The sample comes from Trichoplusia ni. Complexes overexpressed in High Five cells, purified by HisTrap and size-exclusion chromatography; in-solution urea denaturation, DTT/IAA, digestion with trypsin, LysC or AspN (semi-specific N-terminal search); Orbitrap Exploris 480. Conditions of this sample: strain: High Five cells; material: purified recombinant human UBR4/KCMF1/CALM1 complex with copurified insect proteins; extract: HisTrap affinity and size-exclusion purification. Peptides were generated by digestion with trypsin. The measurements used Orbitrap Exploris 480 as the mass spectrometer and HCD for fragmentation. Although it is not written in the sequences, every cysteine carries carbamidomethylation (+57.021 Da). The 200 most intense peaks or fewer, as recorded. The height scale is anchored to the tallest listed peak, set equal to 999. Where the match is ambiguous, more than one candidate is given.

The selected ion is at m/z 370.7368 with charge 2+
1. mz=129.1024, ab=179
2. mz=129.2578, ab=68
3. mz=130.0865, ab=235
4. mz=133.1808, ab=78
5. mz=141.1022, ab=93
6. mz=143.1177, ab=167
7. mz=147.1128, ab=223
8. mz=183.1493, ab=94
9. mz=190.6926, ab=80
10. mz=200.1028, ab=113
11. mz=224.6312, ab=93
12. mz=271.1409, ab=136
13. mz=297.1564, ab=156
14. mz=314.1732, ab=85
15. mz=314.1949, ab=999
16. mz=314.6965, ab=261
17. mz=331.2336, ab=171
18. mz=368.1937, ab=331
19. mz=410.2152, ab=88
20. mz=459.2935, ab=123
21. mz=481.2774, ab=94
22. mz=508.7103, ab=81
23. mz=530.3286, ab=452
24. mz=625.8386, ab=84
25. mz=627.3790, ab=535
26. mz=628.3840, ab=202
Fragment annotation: [(129.1024, "y1-H2O"), (130.0865, "y1-NH3"), (147.1128, "y1"), (183.1493, "a2"), (200.1028, "int(AQ)"), (271.1409, "int(AQA)"), (297.1564, "int(PAQ)"), (314.1949, "y6++"), (314.6965, "y6++ 13C"), (331.2336, "y3"), (368.1937, "int(PAQA)"), (459.2935, "y4"), (481.2774, "b5"), (530.3286, "y5"), (627.3790, "y6"), (628.3840, "y6 13C")]
Peptide: LPAQALK
Estimated confidence: 99%
Mods: none
Mass error: -0.2 ppm
Matched intensity: 82%
From protein: Maternal protein tudor-like isoform X1 (LOC113498000, A0A7E5VZE7)
Organism: Trichoplusia ni
Observed mass: 739.459 Da